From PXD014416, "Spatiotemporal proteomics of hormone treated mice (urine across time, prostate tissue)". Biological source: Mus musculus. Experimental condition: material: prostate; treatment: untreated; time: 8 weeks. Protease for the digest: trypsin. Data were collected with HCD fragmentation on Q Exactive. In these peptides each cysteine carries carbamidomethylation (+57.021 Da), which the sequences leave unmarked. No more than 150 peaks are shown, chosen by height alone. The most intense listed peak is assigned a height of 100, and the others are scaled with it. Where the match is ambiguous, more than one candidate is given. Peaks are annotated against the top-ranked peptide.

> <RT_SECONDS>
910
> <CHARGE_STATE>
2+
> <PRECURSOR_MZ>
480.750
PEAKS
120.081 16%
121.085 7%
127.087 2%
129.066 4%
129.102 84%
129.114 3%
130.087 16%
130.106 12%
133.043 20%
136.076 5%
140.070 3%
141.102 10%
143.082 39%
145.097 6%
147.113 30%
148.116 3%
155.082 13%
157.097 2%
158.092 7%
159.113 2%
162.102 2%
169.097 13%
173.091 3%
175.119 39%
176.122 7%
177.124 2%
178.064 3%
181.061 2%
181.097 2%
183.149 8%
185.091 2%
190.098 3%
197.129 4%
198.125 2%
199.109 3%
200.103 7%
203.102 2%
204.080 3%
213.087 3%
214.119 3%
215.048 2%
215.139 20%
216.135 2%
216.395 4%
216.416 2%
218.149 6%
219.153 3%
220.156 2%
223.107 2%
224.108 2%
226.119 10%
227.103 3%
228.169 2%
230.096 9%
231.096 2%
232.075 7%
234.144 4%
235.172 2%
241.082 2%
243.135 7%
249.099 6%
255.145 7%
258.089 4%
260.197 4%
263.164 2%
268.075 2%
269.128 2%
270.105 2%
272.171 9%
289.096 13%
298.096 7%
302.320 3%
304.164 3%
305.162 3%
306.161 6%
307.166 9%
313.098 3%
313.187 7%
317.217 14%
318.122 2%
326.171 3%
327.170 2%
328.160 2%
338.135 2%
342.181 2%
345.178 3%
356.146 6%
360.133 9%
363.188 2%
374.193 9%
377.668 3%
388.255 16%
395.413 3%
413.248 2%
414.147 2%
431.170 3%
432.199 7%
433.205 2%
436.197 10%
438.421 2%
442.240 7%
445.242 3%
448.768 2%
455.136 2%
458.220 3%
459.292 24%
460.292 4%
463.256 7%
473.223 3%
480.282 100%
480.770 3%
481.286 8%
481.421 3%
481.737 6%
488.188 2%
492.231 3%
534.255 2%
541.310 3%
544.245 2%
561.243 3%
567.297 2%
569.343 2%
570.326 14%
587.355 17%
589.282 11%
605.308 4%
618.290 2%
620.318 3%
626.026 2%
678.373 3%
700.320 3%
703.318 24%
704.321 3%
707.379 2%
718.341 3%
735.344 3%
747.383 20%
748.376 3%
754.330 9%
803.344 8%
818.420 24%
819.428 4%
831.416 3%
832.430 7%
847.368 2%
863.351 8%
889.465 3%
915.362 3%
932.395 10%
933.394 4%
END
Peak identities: y1 147.113; y2 260.197; y3 317.217; y4 388.255; y5 459.292; y6 587.355; y7 747.383; y7²⁺ 374.193; y8 818.420; y9 889.465; b2 143.082; b3 214.119; y1-H2O 129.102; y1-NH3 130.087; y6-NH3 570.326; internal AAG 200.103; internal AAGI 313.187; internal QAAG 328.160; internal ACQ 360.133; internal AACQ 431.170; Imm-C(cam) 133.043; y1-H2O M+1 130.106; y1 M+1 148.116; y5 M+1 460.292; y8 M+1 819.428
Candidates, best first:
1) AAACQAAGIK, probability 99%
Share of listed intensity explained: 36%; Specificity: one end was not made by the enzyme; Stretches of unproven order: none